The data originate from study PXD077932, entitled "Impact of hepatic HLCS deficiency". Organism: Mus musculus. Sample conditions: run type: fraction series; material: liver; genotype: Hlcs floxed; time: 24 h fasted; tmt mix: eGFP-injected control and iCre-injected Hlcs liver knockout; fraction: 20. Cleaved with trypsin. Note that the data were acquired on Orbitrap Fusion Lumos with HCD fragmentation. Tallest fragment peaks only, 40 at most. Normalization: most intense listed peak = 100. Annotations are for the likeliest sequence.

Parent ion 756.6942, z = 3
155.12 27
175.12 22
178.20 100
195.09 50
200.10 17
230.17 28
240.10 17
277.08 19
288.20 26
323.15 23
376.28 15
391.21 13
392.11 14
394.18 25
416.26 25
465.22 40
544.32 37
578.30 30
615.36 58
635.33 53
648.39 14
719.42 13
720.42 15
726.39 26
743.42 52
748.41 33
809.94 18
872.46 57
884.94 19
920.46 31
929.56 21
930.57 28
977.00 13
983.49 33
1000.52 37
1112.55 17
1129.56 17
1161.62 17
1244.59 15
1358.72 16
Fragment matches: 175.12 y1+ | 288.20 y2+ | 416.26 y3+ | 544.32 y4+ | 615.36 y5+ | 743.42 y6+ | 872.46 y7+ | 1000.52 y8+ | 1129.56 y9+ | 1244.59 y10+ | 195.09 b2+ | 323.15 b3+ | 394.18 b4+ | 465.22 b5+ | 578.30 b6+ | 635.33 b7+ | 748.41 b8+ | 726.39 y6-NH3+ | 983.49 y8-NH3+ | 720.42 a8+ | 200.10 int. QA | 277.08 int. M[Oxidation]E | 392.11 int. M[Oxidation]ED
Likeliest peptide: GHQAALGLM[Oxidation]EDEQEQAQQLR
Reliability: 99%
PTMs: oxidation on M9
Monoisotopic mass: 2267.0601 Da
Cleavages seen: 17 of 19
Source protein: Secernin-2 (Scrn2, Q8VCA8)
Protein positions: 361-380
Protein's organism: Mus musculus
Measured neutral mass: 2267.061 Da
Stretches of unproven order: G1-H2, M9-E10